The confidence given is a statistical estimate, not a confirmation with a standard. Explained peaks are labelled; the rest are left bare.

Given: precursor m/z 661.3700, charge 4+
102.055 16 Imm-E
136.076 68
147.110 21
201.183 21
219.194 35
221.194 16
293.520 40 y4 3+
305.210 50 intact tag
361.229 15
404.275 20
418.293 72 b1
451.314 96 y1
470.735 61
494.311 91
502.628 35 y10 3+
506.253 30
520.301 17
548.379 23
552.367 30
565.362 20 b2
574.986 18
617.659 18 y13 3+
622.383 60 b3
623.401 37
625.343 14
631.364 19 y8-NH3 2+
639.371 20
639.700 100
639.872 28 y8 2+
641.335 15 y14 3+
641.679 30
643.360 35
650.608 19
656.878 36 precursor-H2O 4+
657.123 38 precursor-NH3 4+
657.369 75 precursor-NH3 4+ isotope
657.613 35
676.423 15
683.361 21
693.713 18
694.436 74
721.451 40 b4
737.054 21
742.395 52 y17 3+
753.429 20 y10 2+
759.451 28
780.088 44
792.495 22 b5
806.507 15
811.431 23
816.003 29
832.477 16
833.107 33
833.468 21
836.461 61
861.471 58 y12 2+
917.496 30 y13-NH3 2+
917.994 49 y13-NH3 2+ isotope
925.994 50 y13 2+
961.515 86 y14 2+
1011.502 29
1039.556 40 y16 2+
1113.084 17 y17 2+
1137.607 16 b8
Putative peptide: [iTRAQ8plex]-IFGVAETDNLIATDRDRK[iTRAQ8plex] (confidence 0.99)
Explained intensity: 48%
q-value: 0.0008
Protein: Uncharacterized protein (PHATRDRAFT_46187, B7G0C7)
Residues: 123-140
Species: Phaeodactylum tricornutum
Neutral mass: 2641.451 Da

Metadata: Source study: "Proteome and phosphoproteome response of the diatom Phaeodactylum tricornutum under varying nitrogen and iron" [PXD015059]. The analysed material came from Phaeodactylum tricornutum. The peptides result from digestion with trypsin. Instrument used: LTQ Orbitrap Velos.